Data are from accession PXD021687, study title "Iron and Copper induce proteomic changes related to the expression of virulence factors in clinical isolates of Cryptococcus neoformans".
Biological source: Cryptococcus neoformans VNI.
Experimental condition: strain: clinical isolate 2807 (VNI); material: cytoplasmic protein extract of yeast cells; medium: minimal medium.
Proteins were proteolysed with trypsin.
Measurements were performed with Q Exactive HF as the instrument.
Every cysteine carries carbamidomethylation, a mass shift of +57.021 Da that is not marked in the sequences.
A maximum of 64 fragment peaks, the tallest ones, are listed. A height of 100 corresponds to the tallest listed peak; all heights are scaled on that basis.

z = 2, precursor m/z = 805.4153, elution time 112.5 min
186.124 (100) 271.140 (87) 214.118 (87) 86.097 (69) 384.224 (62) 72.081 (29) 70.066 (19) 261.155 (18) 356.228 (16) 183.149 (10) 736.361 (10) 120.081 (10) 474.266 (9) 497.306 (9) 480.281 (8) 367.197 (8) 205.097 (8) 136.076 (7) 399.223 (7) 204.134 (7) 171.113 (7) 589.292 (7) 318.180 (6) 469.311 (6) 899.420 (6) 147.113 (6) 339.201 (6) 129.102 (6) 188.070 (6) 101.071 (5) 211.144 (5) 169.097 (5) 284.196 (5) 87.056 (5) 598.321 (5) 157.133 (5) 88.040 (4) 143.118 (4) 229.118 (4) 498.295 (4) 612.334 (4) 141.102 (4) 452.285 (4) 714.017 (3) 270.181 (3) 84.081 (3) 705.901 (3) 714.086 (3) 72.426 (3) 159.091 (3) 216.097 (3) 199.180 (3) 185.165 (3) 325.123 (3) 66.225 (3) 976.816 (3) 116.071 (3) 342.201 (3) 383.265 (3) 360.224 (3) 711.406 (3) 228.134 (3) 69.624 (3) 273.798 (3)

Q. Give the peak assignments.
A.
y1 +K	147.113
y2 +G	204.134
y3 +G	261.155
y4 +V	360.224
y5 +N	474.266
y6 +D	589.292
y7 +F	736.361
y8 +Y	899.420
b2 +NV	214.118
b3 +G	271.140
b4 +L	384.224
b5 +I	497.306
b6 +D	612.334
b7 +V	711.406
y1-18	129.102
b4-17	367.197
b5-17	480.281
a1	87.056
a2	186.124
a4	356.228
a5	469.311
int GL-28	143.118
int GL	171.113
int ID	229.118
int VGL	270.181
int GLI	284.196
int LID	342.201
int VGLI	383.265
int GLID	399.223
V immonium	72.081
K-17 immonium	84.081
L/I immonium	86.097
D immonium	88.040
F immonium	120.081
Y immonium	136.076

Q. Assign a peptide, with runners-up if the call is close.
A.
1. NVGLIDVYFDNVGGK, 99%

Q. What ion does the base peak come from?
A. m/z 186.124 = a2; the first 2 residues (NV), charge 1+, minus CO.

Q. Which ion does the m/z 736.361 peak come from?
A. m/z 736.361 is assigned as y7, that is, the last 7 residues (FDNVGGK), charge 1+.

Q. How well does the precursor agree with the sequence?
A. The deviation from the calculated m/z of 805.4147 is +0.8 ppm.

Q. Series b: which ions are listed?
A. b2, b3, b4, b5, b6 and b7.